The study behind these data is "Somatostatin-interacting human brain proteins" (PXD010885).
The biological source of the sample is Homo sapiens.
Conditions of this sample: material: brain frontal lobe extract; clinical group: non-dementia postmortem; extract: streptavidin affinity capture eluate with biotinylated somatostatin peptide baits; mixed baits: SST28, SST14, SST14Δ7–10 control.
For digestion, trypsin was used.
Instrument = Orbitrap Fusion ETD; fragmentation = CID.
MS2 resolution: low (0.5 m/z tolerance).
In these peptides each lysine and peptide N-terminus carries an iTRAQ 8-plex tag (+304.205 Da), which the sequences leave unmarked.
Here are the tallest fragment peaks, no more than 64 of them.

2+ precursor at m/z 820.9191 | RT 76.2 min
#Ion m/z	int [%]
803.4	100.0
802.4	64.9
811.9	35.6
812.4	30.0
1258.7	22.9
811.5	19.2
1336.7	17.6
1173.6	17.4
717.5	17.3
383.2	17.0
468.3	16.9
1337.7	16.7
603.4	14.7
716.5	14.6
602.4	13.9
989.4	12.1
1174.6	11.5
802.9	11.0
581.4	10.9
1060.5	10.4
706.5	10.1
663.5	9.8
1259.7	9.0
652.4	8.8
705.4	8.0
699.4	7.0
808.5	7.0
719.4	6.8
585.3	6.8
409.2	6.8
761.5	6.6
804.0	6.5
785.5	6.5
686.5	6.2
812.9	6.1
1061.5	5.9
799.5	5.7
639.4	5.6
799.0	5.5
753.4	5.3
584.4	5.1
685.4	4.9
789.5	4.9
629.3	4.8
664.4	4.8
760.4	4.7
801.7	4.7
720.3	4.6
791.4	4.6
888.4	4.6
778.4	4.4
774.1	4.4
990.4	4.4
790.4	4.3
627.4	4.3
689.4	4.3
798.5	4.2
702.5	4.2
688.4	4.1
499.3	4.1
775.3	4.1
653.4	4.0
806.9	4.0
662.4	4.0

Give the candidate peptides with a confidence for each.
YLATASTMDHAR
Match probability: 0.98
Other possibilities: none in contention

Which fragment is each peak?
y3+ 383.2 | y5+ 629.3 | y7++ 409.2 | y8+ 888.4 | y9+ 989.4 | y10+ 1060.5 | y11+ 1173.6 | b1+ 468.3 | b2+ 581.4 | b3+ 652.4 | b4+ 753.4 | b9+ 1258.7 | p-H2O++ 811.9 | b3+ isotope 653.4 | y9+ isotope 990.4 | y10+ isotope 1061.5 | y11+ isotope 1174.6 | b9+ isotope 1259.7

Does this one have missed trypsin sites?
None were missed.